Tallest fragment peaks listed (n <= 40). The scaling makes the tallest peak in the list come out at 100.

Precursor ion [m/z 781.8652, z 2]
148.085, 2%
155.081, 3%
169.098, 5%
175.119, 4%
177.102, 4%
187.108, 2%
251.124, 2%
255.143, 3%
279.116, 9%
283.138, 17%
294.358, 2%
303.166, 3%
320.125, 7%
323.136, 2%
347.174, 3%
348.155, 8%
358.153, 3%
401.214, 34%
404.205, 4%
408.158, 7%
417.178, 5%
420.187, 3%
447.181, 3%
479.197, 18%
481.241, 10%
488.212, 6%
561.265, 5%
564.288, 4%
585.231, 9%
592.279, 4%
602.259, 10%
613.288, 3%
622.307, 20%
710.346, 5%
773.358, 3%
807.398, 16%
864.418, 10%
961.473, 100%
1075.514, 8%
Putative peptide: GFDPANPGPPPDPER, probability 0.99
Monoisotopic mass: 1561.7161 Da; Precursor mass error: -0.2 ppm; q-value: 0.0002; Order not shown by the fragments: G1-D3, P11-D12, P13-E14
Ions assigned:
y1	175.119
y3	401.214
y5	613.288
y6	710.346
y7	807.398
y7 2+	404.205
y8	864.418
y9	961.473
y9 2+	481.241
y10	1075.514
y12 2+	622.307
b3	320.125
b4	417.178
b5	488.212
b6	602.259
b6-NH3	585.231
a2	177.102
prec-NH3 2+	773.358
int(PG)	155.081
int(PA)	169.098
int(PAN)	283.138
int(PGPPPD)	561.265

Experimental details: Material from Arabidopsis thaliana was analysed. The proteins had been digested by trypsin.